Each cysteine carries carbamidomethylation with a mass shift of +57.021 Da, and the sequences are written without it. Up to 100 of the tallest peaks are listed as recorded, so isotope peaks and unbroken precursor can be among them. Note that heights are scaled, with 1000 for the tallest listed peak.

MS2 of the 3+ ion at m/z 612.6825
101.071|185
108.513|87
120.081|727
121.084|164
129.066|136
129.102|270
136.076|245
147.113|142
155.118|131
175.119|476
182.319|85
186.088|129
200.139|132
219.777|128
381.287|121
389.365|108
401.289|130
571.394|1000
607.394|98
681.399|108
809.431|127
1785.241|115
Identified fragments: Imm-Q (101.071) | internal AG (129.066) | b1 (155.118) | y1 (175.119) | internal QG (186.088) | b3 (381.287) | y3 (401.289) | y5 (571.394) | b6 (681.399)
First choice: [Delta:H(2)C(2)]-KLLDQGQAGDNVGLLLR [very low]

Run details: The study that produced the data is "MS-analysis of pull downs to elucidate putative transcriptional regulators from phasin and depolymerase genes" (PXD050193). Sample origin: Cupriavidus necator H16. Sample conditions: strain: Re2058/pCB113 (derived from H16); material: promoter pull-down eluate from crude protein extract; medium: mineral salts medium with canola oil and urea; treatment: promoter DNA pull-down. Cleaved with trypsin. What were the spectra measured on? Q Exactive HF. Multiply charged fragments may be listed at their singly charged m/z, since the data were charge-deconvoluted.